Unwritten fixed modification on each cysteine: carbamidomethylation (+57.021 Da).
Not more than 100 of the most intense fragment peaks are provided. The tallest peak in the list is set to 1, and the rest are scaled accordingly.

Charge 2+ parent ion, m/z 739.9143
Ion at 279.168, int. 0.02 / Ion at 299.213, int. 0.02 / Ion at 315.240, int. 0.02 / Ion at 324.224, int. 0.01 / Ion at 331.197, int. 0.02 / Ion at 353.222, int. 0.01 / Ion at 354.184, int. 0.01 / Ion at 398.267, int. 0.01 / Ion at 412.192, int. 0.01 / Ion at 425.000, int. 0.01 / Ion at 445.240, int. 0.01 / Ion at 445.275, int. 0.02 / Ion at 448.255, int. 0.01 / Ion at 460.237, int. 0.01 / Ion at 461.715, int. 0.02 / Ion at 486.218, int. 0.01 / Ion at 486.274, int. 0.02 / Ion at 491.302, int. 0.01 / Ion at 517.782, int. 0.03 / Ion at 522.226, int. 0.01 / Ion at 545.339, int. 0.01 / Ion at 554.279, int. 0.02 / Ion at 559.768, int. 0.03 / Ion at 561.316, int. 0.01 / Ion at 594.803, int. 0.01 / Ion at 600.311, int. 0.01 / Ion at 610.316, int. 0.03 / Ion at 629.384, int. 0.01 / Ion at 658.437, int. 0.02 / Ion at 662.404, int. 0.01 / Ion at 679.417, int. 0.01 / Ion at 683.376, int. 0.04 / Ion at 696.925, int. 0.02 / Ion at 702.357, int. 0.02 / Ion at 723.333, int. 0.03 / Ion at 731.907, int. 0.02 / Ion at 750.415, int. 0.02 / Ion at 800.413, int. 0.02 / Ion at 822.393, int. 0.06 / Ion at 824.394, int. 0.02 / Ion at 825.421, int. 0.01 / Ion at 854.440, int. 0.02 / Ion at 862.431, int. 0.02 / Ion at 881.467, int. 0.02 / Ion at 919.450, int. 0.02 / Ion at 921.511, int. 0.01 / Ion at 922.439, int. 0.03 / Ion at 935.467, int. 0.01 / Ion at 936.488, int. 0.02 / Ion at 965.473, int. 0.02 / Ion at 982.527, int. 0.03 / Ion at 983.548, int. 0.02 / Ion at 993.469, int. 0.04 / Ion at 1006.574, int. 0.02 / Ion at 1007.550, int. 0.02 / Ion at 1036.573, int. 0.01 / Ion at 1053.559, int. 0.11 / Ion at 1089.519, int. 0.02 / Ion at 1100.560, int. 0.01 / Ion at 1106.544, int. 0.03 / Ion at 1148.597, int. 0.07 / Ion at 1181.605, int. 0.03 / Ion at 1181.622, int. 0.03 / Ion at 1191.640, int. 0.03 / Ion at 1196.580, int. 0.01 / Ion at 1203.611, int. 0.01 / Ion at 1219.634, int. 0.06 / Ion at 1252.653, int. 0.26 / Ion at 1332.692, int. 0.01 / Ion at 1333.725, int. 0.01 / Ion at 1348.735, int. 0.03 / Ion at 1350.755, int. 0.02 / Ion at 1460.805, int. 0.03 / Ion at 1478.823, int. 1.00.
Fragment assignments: 445.275 [y4]; 881.467 [y8]; 982.527 [y9 +T]; 1053.559 [y10 +A]; 1181.622 [y11 +Q]; 1252.653 [y12 +A]; 683.376 [y13 2+ +L]; 822.393 [b8]; 935.467 [b9 +L]; 1148.597 [b11 +VN]; 1219.634 [b12 +A]; 1332.692 [b13 +I]; 965.473 [y9-NH3]; 1348.735 [y13-NH3]; 1191.640 [a12]; 1478.823 [prec]
Proposed sequence: ILAQATSDLVNAIK and a sodium ion in place of a proton (+21.982 Da), position not fixed by the fragments - 90%
From protein: Talin-1 (TLN1, Q9Y490); Position in protein: 828-841; Taxon: Homo sapiens

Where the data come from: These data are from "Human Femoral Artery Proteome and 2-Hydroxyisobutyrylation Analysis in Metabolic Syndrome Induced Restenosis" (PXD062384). The analysed material came from Homo sapiens. Proteins were proteolysed with trypsin. MS/MS acquired on timsTOF Pro. Charge deconvolution was applied to those fragments whose charge was readable.